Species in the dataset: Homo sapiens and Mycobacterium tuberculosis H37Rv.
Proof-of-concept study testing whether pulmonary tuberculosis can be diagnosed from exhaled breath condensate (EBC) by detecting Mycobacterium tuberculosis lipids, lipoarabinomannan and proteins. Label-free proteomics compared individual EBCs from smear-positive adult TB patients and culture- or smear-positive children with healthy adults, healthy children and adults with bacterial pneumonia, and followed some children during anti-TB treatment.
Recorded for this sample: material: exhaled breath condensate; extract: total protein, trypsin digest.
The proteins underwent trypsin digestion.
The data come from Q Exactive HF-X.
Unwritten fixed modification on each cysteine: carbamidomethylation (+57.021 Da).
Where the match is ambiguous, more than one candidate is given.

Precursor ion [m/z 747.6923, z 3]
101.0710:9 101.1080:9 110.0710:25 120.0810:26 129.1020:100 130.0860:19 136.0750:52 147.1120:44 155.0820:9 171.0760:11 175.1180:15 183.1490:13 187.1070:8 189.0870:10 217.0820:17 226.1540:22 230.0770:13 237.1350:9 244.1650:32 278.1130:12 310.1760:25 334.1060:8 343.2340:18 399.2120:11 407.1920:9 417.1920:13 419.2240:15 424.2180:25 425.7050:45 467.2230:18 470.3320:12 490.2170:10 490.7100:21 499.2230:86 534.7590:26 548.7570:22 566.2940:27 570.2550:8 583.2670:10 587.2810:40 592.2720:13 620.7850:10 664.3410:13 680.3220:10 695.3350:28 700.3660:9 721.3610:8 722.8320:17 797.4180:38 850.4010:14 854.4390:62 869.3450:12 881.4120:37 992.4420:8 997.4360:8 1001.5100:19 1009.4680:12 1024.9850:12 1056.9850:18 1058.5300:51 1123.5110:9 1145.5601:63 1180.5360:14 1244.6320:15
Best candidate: KPDVSHGEM[Oxidation]VSGFGPIYNYK
Match probability: 0.99
Chemical formula: C101H149N25O31S | Theoretical neutral mass: 2240.0572 Da | Cleavages seen: 16 of 19 | Taxon: Homo sapiens | Neutral mass: 2240.055 Da | Order taken from the database: D3-H6
Fragment ions:
101.1080,a1
110.0710,imm(H)
120.0810,imm(F)
129.1020,y1-H2O
130.0860,y1-NH3
136.0750,imm(Y)
147.1120,y1
155.0820,internal GP
187.1070,internal VS
226.1540,b2
278.1130,internal YN
310.1760,y2
334.1060,internal GEM[Oxidation]
399.2120,y6++
407.1920,y3-NH3
417.1920,b8-NH3++
424.2180,y3
425.7050,b8++
490.2170,b9-H2O++
490.7100,b9-NH3++
499.2230,b9++
548.7570,b10++
570.2550,y4-NH3
583.2670,b11-H2O++
587.2810,y4
592.2720,b11++
620.7850,b12++
664.3410,b6
700.3660,y5
721.3610,b7
722.8320,b14++
797.4180,y6
850.4010,b8
854.4390,y7
997.4360,b9
1001.5100,y8
1024.9850,y19-CH4SO++
1056.9850,y19++
1058.5300,y9
1145.5601,y10
1244.6320,y11